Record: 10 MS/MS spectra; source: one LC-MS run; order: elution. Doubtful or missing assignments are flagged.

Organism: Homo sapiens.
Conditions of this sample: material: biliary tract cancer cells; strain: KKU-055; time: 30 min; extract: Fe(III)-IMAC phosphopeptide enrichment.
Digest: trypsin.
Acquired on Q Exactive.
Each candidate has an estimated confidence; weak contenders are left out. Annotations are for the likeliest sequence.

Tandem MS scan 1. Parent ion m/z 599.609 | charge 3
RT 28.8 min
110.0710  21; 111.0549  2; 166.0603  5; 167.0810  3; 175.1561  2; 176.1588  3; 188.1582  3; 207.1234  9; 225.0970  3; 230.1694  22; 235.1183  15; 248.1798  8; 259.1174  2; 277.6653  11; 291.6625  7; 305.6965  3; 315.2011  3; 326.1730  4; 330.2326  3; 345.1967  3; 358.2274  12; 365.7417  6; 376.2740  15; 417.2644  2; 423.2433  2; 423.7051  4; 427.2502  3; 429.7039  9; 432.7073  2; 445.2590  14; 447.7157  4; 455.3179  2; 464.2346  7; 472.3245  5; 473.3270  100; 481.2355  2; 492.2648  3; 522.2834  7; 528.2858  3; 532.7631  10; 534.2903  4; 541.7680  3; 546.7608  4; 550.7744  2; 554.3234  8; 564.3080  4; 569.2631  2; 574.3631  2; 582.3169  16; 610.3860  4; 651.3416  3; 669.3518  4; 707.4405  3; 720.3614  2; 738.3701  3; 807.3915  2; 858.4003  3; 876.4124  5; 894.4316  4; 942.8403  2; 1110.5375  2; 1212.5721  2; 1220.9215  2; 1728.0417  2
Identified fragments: 110.0710 -> imm H | 207.1234 -> int. PH-CO | 225.0970 -> int. SH | 230.1694 -> tag ion | 235.1183 -> int. PH | 291.6625 -> b3 2+ | 305.6965 -> y3 2+ | 326.1730 -> b4-H2O 2+ | 330.2326 -> a1 | 358.2274 -> b1 | 376.2740 -> y1 | 417.2644 -> a2 | 427.2502 -> b2-H2O | 445.2590 -> b2 | 455.3179 -> y2-H2O | 473.3270 -> y2 | 481.2355 -> y6 2+ | 554.3234 -> a3 | 564.3080 -> b3-H2O | 582.3169 -> b3 | 610.3860 -> y3 | 651.3416 -> b4-H2O | 669.3518 -> b4 | 707.4405 -> y4 | 738.3701 -> b5-H3PO4
Likeliest peptide: [TMT6plex]-QSHSS[Phospho]SS[Phospho]PHPK[TMT6plex] (low); or [TMT6plex]-QSHSS[Phospho]S[Phospho]SPHPK[TMT6plex] (very low); or [TMT6plex]-QSHS[Phospho]SSS[Phospho]PHPK[TMT6plex] (very low); or [TMT6plex]-QSHSSS[Phospho]S[Phospho]PHPK[TMT6plex] (very low)
From protein: Serine/arginine repetitive matrix protein 2 (SRRM2, Q9UQ35); Protein's organism: Homo sapiens

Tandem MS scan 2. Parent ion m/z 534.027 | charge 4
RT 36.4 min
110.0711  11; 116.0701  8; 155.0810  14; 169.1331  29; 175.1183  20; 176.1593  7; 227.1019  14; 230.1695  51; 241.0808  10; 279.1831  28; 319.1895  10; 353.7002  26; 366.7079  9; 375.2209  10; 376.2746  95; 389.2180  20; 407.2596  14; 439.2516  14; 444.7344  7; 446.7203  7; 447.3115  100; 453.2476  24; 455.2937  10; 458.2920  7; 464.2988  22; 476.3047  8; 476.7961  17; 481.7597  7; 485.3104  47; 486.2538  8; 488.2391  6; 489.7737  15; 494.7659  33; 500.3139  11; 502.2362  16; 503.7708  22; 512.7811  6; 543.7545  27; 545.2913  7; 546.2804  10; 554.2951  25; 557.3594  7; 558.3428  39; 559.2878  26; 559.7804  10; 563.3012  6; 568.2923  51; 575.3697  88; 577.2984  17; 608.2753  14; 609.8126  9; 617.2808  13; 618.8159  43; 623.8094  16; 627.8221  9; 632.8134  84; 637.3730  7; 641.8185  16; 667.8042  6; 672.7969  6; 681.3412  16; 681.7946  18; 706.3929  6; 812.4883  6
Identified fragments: 110.0711 -> imm H | 227.1019 -> int. EP | 230.1695 -> tag ion | 319.1895 -> b3 2+ | 353.7002 -> b4-H3PO4 2+ | 376.2746 -> y1 | 389.2180 -> b5-H3PO4 2+ | 447.3115 -> y2 | 453.2476 -> b6-H3PO4 2+ | 500.3139 -> b2 | 502.2362 -> b6 2+ | 503.7708 -> b7-H3PO4 2+ | 543.7545 -> b7-H2O 2+ | 557.3594 -> y3-H2O | 558.3428 -> y3-NH3 | 568.2923 -> b8-H3PO4 2+ | 575.3697 -> y3 | 608.2753 -> b8-H2O 2+ | 617.2808 -> b8 2+ | 632.8134 -> b9-H3PO4 2+ | 637.3730 -> b3 | 672.7969 -> b9-H2O 2+ | 681.3412 -> b10-H3PO4 2+ | 706.3929 -> b4-H3PO4
Likeliest peptide: [TMT6plex]-NRHS[Phospho]AQTEEPVQAK[TMT6plex] (very high)
Modified residues: a TMT 6/10/11-plex tag on the N-terminus, phosphorylation on S4 and a TMT 6/10/11-plex tag on K14; Elemental formula: C81[13C]8H148N25[15N]2O31P; Explained intensity: 56%; Cleavages seen: 7 of 13; From protein: Pericentriolar material 1 protein (PCM1, Q15154); Protein's organism: Homo sapiens

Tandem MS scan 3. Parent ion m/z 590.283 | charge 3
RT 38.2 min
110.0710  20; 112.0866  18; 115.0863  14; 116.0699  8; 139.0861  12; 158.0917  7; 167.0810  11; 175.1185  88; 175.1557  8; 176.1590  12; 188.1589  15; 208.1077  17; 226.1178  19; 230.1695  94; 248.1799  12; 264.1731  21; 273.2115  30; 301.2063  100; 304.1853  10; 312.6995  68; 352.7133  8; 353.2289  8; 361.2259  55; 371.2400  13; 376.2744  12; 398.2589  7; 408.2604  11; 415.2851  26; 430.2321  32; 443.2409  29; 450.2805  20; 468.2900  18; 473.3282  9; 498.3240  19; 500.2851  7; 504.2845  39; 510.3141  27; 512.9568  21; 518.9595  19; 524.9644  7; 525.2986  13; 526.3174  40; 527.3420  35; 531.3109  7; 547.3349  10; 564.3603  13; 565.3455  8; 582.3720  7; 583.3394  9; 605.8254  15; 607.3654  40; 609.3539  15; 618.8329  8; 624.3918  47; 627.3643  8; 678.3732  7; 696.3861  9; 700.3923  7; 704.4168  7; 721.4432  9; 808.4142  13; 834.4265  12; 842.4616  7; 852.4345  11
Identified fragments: 112.0866 -> imm R-NH3 | 158.0917 -> y1-NH3 | 175.1185 -> y1 | 226.1178 -> int. PQ | 230.1695 -> tag ion | 264.1731 -> y4 2+ | 273.2115 -> a1 | 301.2063 -> b1 | 304.1853 -> y5-NH3 2+ | 312.6995 -> y5 2+ | 352.7133 -> y6-NH3 2+ | 353.2289 -> int. PVR | 361.2259 -> y6 2+ | 398.2589 -> b2 | 450.2805 -> int. PPVR | 498.3240 -> a3 | 510.3141 -> y4-NH3 | 526.3174 -> b3 | 527.3420 -> y4 | 547.3349 -> int. PPPVR | 607.3654 -> y5-NH3 | 609.3539 -> b4-H2O | 624.3918 -> y5 | 627.3643 -> b4 | 696.3861 -> b5-H2O | 704.4168 -> y6-NH3 | 721.4432 -> y6
Likeliest peptide: [TMT6plex]-APQTSS[Phospho]S[Phospho]PPPVRR (low); or [TMT6plex]-APQTS[Phospho]SS[Phospho]PPPVRR (low); or [TMT6plex]-APQTS[Phospho]S[Phospho]SPPPVRR (very low)
From protein: Serine/arginine repetitive matrix protein 1 (SRRM1, Q8IYB3); Protein's organism: Homo sapiens

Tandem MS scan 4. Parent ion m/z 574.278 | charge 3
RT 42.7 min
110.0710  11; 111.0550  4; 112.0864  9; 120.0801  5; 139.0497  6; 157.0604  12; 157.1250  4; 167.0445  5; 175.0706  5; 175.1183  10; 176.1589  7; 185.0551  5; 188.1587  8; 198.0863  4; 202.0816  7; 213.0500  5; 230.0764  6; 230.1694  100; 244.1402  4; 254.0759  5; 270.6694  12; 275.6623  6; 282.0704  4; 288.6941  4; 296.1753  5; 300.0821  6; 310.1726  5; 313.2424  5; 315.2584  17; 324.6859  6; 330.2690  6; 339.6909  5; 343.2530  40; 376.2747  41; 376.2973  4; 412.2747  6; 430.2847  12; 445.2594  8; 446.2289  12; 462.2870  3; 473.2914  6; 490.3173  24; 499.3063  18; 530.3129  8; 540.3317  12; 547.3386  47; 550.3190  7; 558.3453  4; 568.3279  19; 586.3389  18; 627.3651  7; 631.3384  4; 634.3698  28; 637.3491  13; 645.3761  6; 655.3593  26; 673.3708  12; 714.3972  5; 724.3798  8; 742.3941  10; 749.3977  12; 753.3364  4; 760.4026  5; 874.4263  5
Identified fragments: 157.0604 -> int. SS-H2O | 175.0706 -> int. SS | 202.0816 -> int. SN | 230.0764 -> int. ND | 230.1694 -> tag ion | 315.2584 -> a1 | 343.2530 -> b1 | 376.2747 -> y1 | 412.2747 -> b2-H2O | 430.2847 -> b2 | 473.2914 -> y2-NH3 | 490.3173 -> y2 | 499.3063 -> b3-H3PO4 | 530.3129 -> y3-NH3 | 547.3386 -> y3 | 586.3389 -> b4-H3PO4 | 634.3698 -> y4 | 673.3708 -> b5-H3PO4 | 749.3977 -> y5 | 753.3364 -> b5-H2O | 760.4026 -> b6-H3PO4
Likeliest peptide: [TMT6plex]-LSS[Phospho]SSSNDSGNK[TMT6plex] (moderate); or [TMT6plex]-LSSS[Phospho]SSNDSGNK[TMT6plex] (very low); or [TMT6plex]-LSSSS[Phospho]SNDSGNK[TMT6plex] (very low)
From protein: Neuroblast differentiation-associated protein AHNAK (AHNAK, Q09666); Protein's organism: Homo sapiens

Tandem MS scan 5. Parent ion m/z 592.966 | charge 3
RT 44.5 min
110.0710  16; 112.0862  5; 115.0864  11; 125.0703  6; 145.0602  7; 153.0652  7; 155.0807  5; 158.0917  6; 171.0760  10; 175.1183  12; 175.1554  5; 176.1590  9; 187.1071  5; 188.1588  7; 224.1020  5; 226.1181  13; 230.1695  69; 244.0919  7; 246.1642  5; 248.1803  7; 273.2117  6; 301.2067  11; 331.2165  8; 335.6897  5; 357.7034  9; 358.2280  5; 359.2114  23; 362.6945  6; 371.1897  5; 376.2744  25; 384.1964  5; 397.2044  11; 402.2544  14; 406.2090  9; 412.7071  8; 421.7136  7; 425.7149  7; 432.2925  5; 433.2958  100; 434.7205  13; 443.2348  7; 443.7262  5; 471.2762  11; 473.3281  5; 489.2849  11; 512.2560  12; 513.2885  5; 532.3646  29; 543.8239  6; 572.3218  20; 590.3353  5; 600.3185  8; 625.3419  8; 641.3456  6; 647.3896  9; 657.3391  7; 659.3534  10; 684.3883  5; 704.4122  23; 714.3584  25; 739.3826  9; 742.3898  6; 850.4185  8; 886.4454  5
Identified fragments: 230.1695 -> tag ion | 244.0919 -> int. AGD | 273.2117 -> a1 | 301.2067 -> b1 | 376.2744 -> y1 | 402.2544 -> b2 | 433.2958 -> y2 | 471.2762 -> b3-H2O | 489.2849 -> b3 | 532.3646 -> y3 | 572.3218 -> b4-H2O | 590.3353 -> b4 | 647.3896 -> y4 | 659.3534 -> b5-H3PO4 | 704.4122 -> y5
Likeliest peptide: [TMT6plex]-ATSTS[Phospho]TSGAGDVGK[TMT6plex] (low); or [TMT6plex]-ATSTSTS[Phospho]GAGDVGK[TMT6plex] (very low); or [TMT6plex]-ATSTST[Phospho]SGAGDVGK[TMT6plex] (very low)
From protein: MAP7 domain-containing protein 2 (MAP7D2, Q96T17); Protein's organism: Homo sapiens

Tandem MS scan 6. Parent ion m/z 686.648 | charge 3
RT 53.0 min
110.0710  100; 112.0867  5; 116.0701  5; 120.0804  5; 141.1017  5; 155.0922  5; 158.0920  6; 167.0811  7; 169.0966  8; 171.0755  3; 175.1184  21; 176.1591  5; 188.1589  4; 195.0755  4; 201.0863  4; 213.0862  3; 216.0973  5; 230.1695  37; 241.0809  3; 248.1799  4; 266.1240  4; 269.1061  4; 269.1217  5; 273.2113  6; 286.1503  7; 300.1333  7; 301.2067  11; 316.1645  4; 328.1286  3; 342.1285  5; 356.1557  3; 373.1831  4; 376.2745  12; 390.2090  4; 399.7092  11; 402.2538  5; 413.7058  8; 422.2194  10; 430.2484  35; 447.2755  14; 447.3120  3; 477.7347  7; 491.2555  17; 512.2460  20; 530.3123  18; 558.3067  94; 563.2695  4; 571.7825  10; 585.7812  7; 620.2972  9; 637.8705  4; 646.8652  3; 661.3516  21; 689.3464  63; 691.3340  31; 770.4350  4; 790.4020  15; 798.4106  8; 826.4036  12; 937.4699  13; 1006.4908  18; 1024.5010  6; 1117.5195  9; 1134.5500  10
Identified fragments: 110.0710 -> imm H | 112.0867 -> imm R-NH3 | 120.0804 -> imm F | 158.0920 -> y1-NH3 | 175.1184 -> y1 | 201.0863 -> int. AE | 216.0973 -> int. SQ | 230.1695 -> tag ion | 266.1240 -> int. HQ | 269.1061 -> int. MH | 273.2113 -> a1 | 286.1503 -> y2-NH3 | 301.2067 -> b1 | 373.1831 -> y3-NH3 | 390.2090 -> y3 | 402.2538 -> a2 | 413.7058 -> b5 2+ | 430.2484 -> b2 | 477.7347 -> b6 2+ | 491.2555 -> y4 | 512.2460 -> b7-H3PO4 2+ | 530.3123 -> a3 | 558.3067 -> b3 | 585.7812 -> b8-H3PO4 2+ | 620.2972 -> y5 | 661.3516 -> a4 | 689.3464 -> b4 | 691.3340 -> y6 | 790.4020 -> y7 | 798.4106 -> a5 | 826.4036 -> b5 | 937.4699 -> y8 | 1006.4908 -> y9-H3PO4 | 1134.5500 -> y10-H3PO4
Likeliest peptide: [TMT6plex]-AEQMHQS[Phospho]FVAETSQR (very high)
Modified residues: a TMT 6/10/11-plex tag on the N-terminus and phosphorylation on S7; Elemental formula: C80[13C]4H134N24[15N]O31PS; Explained intensity: 78%; Cleavages seen: 13 of 14; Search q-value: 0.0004; From protein: Centromere protein F (CENPF, P49454); Protein's organism: Homo sapiens

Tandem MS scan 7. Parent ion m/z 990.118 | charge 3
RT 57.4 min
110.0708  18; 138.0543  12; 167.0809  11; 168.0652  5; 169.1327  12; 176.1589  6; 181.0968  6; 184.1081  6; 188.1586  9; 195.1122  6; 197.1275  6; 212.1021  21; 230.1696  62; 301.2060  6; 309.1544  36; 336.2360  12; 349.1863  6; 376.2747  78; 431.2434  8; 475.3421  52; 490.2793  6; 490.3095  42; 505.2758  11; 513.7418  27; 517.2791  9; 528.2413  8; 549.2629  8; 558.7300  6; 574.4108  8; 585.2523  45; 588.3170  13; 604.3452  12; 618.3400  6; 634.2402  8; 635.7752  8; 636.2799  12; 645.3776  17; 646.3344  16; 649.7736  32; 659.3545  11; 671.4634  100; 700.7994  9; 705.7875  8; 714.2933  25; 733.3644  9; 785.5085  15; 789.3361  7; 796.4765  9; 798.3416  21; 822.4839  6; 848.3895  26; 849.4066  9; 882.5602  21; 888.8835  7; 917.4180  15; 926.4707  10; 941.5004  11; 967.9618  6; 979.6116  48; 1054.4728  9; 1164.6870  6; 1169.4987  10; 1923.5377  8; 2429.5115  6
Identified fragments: 110.0708 -> imm H | 169.1327 -> int. PV-CO | 184.1081 -> int. PN-CO | 195.1122 -> int. PP | 197.1275 -> int. PV | 212.1021 -> int. PN | 230.1696 -> tag ion | 309.1544 -> int. PPN | 336.2360 -> y4 2+ | 376.2747 -> y1 | 431.2434 -> b2 | 475.3421 -> y2 | 490.2793 -> a3 | 490.3095 -> y7 2+ | 505.2758 -> int. PPNPV | 574.4108 -> y3 | 585.2523 -> b9-H3PO4 2+ | 604.3452 -> int. PPNPVV | 618.3400 -> a4 | 634.2402 -> b9 2+ | 646.3344 -> b4 | 649.7736 -> b10-H3PO4 2+ | 671.4634 -> y4 | 714.2933 -> b11-H3PO4 2+ | 733.3644 -> b5 | 785.5085 -> y5 | 848.3895 -> b6 | 882.5602 -> y6 | 917.4180 -> b7-H3PO4 | 979.6116 -> y7 | 1054.4728 -> b8-H3PO4 | 1169.4987 -> b9-H3PO4
Likeliest peptide: [TMT6plex]-SNSQSDS[Phospho]HDEEVS[Phospho]PTPPNPVVK[TMT6plex] (low); or [TMT6plex]-SNSQSDS[Phospho]HDEEVSPT[Phospho]PPNPVVK[TMT6plex] (low)
From protein: cAMP-dependent protein kinase type I-beta regulatory subunit (PRKAR1B, P31321); Protein's organism: Homo sapiens

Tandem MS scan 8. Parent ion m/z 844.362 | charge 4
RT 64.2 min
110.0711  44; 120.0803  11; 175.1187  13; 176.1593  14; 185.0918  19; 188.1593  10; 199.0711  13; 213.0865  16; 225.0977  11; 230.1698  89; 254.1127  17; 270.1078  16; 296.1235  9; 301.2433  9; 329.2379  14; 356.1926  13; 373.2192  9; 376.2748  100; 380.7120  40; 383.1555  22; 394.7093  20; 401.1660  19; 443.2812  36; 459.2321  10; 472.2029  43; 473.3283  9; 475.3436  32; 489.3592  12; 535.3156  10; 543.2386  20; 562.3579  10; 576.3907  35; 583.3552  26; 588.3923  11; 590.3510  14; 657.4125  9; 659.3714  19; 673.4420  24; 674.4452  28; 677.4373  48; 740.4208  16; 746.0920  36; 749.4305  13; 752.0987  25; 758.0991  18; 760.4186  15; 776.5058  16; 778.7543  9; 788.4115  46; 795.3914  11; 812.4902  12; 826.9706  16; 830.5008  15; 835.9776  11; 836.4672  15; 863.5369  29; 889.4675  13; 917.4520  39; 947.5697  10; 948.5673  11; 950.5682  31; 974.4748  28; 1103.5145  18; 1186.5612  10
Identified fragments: 110.0711 -> imm H | 120.0803 -> imm F | 225.0977 -> int. SH | 230.1698 -> tag ion | 301.2433 -> a1 | 329.2379 -> b1 | 376.2748 -> y1 | 443.2812 -> b2 | 475.3436 -> y2 | 535.3156 -> y8-H2O 2+ | 562.3579 -> a3 | 576.3907 -> y3 | 590.3510 -> b3 | 659.3714 -> b4-H3PO4 | 677.4373 -> y4 | 776.5058 -> y5 | 788.4115 -> b5-H3PO4 | 863.5369 -> y6 | 917.4520 -> b6-H3PO4 | 950.5682 -> y7 | 974.4748 -> b7-H3PO4 | 1103.5145 -> b8-H3PO4
Likeliest peptide: [TMT6plex]-VNFS[Phospho]EEGETEEDDQDS[Phospho]SHSSVTTVK[TMT6plex] (low); or [TMT6plex]-VNFS[Phospho]EEGET[Phospho]EEDDQDSSHSSVTTVK[TMT6plex] (very low); or [TMT6plex]-VNFS[Phospho]EEGETEEDDQDSS[Phospho]HSSVTTVK[TMT6plex] (very low)
From protein: Torsin-1A-interacting protein 1 (TOR1AIP1, Q5JTV8); Protein's organism: Homo sapiens

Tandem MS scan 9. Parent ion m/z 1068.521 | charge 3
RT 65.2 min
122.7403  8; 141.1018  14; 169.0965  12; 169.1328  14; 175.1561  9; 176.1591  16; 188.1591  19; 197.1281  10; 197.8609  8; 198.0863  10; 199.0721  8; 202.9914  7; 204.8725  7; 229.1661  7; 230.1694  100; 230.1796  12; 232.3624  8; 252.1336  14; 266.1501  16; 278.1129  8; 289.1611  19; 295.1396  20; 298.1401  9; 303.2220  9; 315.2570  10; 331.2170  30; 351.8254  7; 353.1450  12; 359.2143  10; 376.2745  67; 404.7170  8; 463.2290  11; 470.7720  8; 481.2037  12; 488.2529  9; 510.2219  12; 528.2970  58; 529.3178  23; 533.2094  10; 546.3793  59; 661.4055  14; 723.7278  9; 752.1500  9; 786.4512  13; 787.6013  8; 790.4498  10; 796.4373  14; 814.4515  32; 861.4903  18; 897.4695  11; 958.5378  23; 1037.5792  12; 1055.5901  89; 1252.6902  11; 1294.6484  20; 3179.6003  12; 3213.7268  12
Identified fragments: 141.1018 -> int. PA-CO | 169.0965 -> int. PA | 169.1328 -> int. PV-CO | 197.1281 -> int. PV | 230.1694 -> tag ion | 266.1501 -> int. PAP | 298.1401 -> int. PAE | 303.2220 -> a1 | 331.2170 -> b1 | 376.2745 -> y1 | 470.7720 -> y7-H2O 2+ | 510.2219 -> int. PPAED | 528.2970 -> y8 2+ | 529.3178 -> b3 | 546.3793 -> y3 | 661.4055 -> y4 | 786.4512 -> a6 | 790.4498 -> y5 | 796.4373 -> b6-H2O | 814.4515 -> b6 | 861.4903 -> y6 | 958.5378 -> y7 | 1037.5792 -> y8-H2O | 1055.5901 -> y8 | 1294.6484 -> b11-H3PO4
Likeliest peptide: [TMT6plex]-TPTPSTPGDT[Phospho]QPNT[Phospho]PAPVPPAEDGIK[TMT6plex] (high)
Modified residues: a TMT 6/10/11-plex tag on the N-terminus, phosphorylation on T10, phosphorylation on T14 and a TMT 6/10/11-plex tag on K26; Elemental formula: C128[13C]8H219N31[15N]2O51P2; Explained intensity: 67%; Cleavages seen: 10 of 25; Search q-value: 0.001; From protein: Chromodomain-helicase-DNA-binding protein 4 (CHD4, Q14839); Protein's organism: Homo sapiens

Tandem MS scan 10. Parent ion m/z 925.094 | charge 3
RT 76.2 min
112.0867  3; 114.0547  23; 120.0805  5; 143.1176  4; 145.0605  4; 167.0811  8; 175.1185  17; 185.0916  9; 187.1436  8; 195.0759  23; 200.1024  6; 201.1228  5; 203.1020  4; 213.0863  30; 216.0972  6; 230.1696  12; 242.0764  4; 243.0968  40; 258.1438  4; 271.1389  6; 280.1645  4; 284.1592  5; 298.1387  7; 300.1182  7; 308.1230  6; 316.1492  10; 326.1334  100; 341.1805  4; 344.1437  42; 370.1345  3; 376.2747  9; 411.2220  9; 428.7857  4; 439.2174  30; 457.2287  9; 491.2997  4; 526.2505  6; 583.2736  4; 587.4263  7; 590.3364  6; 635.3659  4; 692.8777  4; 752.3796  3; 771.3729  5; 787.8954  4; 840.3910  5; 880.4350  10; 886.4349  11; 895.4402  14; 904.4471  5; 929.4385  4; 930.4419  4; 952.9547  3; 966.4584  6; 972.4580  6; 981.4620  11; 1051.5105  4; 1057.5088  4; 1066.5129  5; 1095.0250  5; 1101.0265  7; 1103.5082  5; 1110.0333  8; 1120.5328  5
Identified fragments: 112.0867 -> imm R-NH3 | 114.0547 -> b1 | 145.0605 -> int. SG | 175.1185 -> y1 | 200.1024 -> int. GAA | 201.1228 -> int. LS | 216.0972 -> int. SGA | 243.0968 -> b2 | 258.1438 -> int. LSG | 271.1389 -> int. AAGA | 316.1492 -> a3 | 326.1334 -> b3-H2O | 344.1437 -> b3 | 439.2174 -> b4-H2O | 457.2287 -> b4 | 583.2736 -> b6-H2O | 590.3364 -> y5 | 752.3796 -> y16-H3PO4 2+ | 787.8954 -> y17-H3PO4 2+ | 895.4402 -> y20-H3PO4 2+ | 952.9547 -> y21-H3PO4 2+ | 981.4620 -> y22-H3PO4 2+ | 1051.5105 -> y10 | 1066.5129 -> y24-H3PO4 2+ | 1110.0333 -> y25-H3PO4 2+ | 1120.5328 -> y11-H3PO4
Likeliest peptide: [Acetyl]-AETLSGLGDSGAAGAAALS[Phospho]SASSETGTRR (very low); or [Acetyl]-AETLSGLGDSGAAGAAALSSAS[Phospho]SETGTRR (very low); or [Acetyl]-AETLSGLGDSGAAGAAALSSASS[Phospho]ETGTRR (very low); or [Acetyl]-AETLSGLGDSGAAGAAALSS[Phospho]ASSETGTRR (very low)
From protein: Scaffold attachment factor B1 (SAFB, Q15424); Protein's organism: Homo sapiens